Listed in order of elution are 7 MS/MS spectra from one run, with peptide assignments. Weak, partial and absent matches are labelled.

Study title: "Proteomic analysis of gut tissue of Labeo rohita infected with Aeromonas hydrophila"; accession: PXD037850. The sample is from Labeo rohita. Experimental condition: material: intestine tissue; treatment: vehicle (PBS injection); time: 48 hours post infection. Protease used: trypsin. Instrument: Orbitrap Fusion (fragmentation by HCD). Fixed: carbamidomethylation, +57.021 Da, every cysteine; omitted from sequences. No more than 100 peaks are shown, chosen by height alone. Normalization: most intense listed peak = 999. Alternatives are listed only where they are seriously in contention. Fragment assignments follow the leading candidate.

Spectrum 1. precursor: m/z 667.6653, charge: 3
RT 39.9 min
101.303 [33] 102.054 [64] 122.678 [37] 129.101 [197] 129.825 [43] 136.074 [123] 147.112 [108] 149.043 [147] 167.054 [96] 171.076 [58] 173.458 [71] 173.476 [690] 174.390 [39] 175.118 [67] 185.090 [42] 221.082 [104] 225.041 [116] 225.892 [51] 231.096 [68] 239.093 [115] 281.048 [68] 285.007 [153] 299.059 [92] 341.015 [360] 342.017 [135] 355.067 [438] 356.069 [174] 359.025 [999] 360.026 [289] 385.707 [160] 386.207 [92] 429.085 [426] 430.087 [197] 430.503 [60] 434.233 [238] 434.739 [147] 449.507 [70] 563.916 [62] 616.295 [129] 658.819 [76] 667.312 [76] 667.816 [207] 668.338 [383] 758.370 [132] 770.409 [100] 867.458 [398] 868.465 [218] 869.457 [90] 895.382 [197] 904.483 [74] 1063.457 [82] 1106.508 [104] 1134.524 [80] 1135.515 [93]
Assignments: no ion series assigned
Top candidate: no confident match

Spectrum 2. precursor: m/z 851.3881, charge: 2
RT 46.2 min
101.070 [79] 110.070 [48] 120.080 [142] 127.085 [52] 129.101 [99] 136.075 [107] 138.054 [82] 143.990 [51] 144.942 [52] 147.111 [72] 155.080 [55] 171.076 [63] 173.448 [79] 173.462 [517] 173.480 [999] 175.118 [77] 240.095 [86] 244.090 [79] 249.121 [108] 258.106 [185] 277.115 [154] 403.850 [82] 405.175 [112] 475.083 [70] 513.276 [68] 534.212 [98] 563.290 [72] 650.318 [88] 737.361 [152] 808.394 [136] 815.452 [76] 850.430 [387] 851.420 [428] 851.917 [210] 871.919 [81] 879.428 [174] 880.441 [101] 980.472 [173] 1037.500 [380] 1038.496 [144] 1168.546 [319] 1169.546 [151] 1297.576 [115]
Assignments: 1037.500 [y11], 1168.546 [y12], 879.428 [y9], 980.472 [y10], 277.115 [b2], 737.361 [y7], 1169.546 [y12 isotope], 1038.496 [y11 isotope], 120.080 [Imm-F], 808.394 [y8], 1297.576 [y13], 405.175 [b3], 249.121 [a2], 129.101 [y1-H2O], 534.212 [b4], 650.318 [y6], 101.070 [Imm-Q], 147.111 [y1], 563.290 [y5]
Top candidate: FEQEMGTAASSSSLEK, very strong

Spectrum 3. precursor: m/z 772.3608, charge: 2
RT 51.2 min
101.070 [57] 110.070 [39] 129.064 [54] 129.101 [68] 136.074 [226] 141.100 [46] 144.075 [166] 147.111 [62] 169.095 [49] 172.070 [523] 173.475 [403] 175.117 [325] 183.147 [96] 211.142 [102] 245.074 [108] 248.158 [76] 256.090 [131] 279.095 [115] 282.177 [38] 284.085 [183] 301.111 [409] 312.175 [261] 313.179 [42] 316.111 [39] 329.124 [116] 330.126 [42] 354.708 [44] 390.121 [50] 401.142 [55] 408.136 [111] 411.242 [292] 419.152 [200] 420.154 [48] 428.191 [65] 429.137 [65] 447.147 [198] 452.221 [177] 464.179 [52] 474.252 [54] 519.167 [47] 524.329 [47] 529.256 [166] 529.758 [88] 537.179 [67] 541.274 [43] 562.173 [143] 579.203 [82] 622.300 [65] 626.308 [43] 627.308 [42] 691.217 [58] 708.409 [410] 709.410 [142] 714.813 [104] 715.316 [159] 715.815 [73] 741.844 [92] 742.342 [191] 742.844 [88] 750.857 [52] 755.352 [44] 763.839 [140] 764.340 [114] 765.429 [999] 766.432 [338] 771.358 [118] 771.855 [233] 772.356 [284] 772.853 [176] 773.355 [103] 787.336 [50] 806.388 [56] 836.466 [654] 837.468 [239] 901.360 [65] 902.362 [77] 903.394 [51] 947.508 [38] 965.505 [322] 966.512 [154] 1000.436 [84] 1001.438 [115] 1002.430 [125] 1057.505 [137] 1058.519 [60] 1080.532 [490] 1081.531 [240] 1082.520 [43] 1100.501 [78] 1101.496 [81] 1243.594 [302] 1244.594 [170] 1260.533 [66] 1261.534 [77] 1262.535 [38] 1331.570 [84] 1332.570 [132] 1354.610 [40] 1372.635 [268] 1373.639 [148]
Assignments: 765.429 [y7], 836.466 [y8], 172.070 [b1], 1080.532 [y10], 708.409 [y6], 301.111 [b2], 766.432 [y7 isotope], 175.117 [y1], 965.505 [y9], 1243.594 [y11], 411.242 [y3], 772.356 [precursor(2+)], 1372.635 [y12], 312.175 [y2], 1081.531 [y10 isotope], 837.468 [y8 isotope], 136.074 [Imm-Y], 447.147 [b3-NH3], 284.085 [b2-NH3], 772.853 [precursor(2+) isotope], 1244.594 [y11 isotope], 144.075 [a1], 966.512 [y9 isotope], 1373.639 [y12 isotope], 562.173 [b4-NH3], 709.410 [y6 isotope], 763.839 [precursor-NH3(2+)], 279.095 [internal-YD], 764.340 [precursor-NH3(2+) isotope], 408.136 [internal-EYD], 245.074 [internal-DE], 773.355 [precursor(2+) 2nd isotope], 579.203 [b4], 537.179 [internal-EYDE], 622.300 [y11(2+)], 691.217 [b5-NH3], 101.070 [Imm-Q], 474.252 [y9-H2O(2+)], 129.064 [internal-AG], 524.329 [y4], 354.708 [y6(2+)], 313.179 [y2 isotope], 110.070 [Imm-H], 316.111 [internal-DEA]
Top candidate: (carb)-QEYDEAGPSIVHR, strong

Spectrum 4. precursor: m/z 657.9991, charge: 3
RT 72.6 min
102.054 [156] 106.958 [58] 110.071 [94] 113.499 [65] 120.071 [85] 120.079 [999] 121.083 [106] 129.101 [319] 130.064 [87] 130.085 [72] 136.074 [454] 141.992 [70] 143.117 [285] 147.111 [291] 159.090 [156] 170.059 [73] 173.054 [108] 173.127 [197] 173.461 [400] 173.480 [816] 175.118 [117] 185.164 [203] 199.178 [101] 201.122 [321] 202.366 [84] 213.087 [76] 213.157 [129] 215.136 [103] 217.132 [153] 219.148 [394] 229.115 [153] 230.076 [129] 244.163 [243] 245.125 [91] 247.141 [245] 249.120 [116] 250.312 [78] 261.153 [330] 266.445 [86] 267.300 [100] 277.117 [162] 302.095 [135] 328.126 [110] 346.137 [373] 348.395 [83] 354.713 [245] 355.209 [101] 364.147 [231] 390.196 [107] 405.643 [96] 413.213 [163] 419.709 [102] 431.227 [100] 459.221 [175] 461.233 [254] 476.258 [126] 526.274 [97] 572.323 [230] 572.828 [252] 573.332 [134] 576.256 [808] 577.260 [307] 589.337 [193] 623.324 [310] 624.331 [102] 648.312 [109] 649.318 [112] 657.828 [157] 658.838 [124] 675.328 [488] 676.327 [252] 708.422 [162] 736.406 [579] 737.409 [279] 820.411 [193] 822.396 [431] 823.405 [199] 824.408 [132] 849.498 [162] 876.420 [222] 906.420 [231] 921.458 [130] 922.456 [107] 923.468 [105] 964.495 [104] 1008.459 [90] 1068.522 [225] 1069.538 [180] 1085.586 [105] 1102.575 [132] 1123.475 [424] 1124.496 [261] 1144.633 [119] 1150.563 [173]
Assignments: 120.079 [Imm-F], 576.256 [y6], 736.406 [b6], 675.328 [y7], 822.396 [y8], 1123.475 [y11], 261.153 [y3], 129.101 [y1-H2O], 623.324 [internal-PHQLF], 577.260 [y6 isotope], 147.111 [y1], 737.409 [b6 isotope], 461.233 [y5], 676.327 [y7 isotope], 572.323 [b5-NH3], 876.420 [b16-NH3(2+)], 823.405 [y8 isotope], 589.337 [b5], 1150.563 [b10], 849.498 [b7], 102.054 [Imm-E], 302.095 [internal-N(deam)GE], 824.408 [y8 2nd isotope], 476.258 [b4], 649.318 [b11(2+)], 390.196 [y4], 121.083 [Imm-F isotope], 624.331 [internal-PHQLF isotope], 526.274 [internal-HQLF], 110.071 [Imm-H], 1008.459 [y10], 130.085 [y1-NH3]
Top candidate: IPHQLFIN(deam)GEFVDAEGGK, strong

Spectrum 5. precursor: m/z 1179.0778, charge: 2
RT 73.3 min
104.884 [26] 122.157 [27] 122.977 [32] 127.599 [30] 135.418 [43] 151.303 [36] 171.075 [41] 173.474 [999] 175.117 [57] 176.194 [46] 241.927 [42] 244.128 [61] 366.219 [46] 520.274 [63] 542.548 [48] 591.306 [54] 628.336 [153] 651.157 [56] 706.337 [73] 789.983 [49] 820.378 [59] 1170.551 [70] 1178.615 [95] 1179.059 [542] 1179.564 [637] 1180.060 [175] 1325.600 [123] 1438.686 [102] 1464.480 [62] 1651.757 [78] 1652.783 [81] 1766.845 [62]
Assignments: 1179.564 [precursor(2+) isotope], 1179.059 [precursor(2+)], 1180.060 [precursor(2+) 2nd isotope], 628.336 [y6], 1325.600 [y13], 1438.686 [y14], 1652.783 [y16], 1170.551 [precursor-NH3(2+)], 520.274 [b4], 1766.845 [y17], 244.128 [b2], 820.378 [b7], 175.117 [y1], 591.306 [b5]
Top candidate: KDLYANN(deam)VLSGGTTMYPGIADR, weak or KDLYAN(deam)NVLSGGTTMYPGIADR, weak

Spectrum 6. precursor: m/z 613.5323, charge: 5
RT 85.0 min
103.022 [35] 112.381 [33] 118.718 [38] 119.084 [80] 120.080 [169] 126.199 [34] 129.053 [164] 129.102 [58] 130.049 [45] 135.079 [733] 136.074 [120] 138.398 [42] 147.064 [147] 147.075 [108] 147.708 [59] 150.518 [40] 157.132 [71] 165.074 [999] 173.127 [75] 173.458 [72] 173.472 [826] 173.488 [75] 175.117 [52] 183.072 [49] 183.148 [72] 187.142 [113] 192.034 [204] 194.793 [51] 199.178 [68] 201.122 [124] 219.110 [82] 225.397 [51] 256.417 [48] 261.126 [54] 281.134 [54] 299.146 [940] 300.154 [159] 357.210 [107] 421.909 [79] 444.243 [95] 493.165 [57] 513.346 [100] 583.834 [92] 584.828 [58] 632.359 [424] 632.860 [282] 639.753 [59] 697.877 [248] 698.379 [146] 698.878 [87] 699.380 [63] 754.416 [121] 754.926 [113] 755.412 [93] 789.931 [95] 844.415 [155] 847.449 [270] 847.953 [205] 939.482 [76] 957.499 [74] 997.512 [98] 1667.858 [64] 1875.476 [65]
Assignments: 632.359 [y11(2+)], 632.860 [y11(2+) isotope], 847.449 [y15(2+)], 697.877 [y12(2+)], 847.953 [y15(2+) isotope], 300.154 [internal-LDA], 844.415 [b9], 698.379 [y12(2+) isotope], 754.416 [y13(2+)], 357.210 [y9(3+)], 513.346 [y4], 997.512 [b20(2+)], 789.931 [y14(2+)], 583.834 [y10(2+)], 698.878 [y12(2+) 2nd isotope], 421.909 [y11(3+)], 939.482 [b10-H2O], 957.499 [b10], 699.380 [y12(2+) 3rd isotope], 175.117 [y1]
Top candidate: KEGNASGVTLLDALDAIMPPSRPTDKPLR via the M+1 peak, strong

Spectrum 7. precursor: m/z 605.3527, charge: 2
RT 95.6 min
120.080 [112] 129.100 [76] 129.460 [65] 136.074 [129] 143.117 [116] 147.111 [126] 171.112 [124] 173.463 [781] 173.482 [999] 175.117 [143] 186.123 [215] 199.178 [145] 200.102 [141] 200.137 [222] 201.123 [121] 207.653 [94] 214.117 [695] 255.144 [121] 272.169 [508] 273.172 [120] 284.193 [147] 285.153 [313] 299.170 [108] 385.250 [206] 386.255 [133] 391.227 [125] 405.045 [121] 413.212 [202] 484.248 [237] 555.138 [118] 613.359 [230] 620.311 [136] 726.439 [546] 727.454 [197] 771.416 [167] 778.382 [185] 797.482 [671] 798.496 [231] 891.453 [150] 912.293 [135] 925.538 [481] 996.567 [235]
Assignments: 214.117 [b2], 797.482 [y7], 726.439 [y6], 272.169 [y2], 925.538 [y8], 285.153 [b3], 484.248 [b5], 996.567 [y9], 613.359 [y5], 186.123 [a2], 385.250 [y3], 413.212 [b4], 175.117 [y1], 200.102 [internal-AQ], 171.112 [internal-VA], 255.144 [y2-NH3], 273.172 [y2 isotope], 143.117 [internal-VA-CO], 299.170 [internal-VAQ]
Top candidate: (carb)-AVAQALEVIPR, strong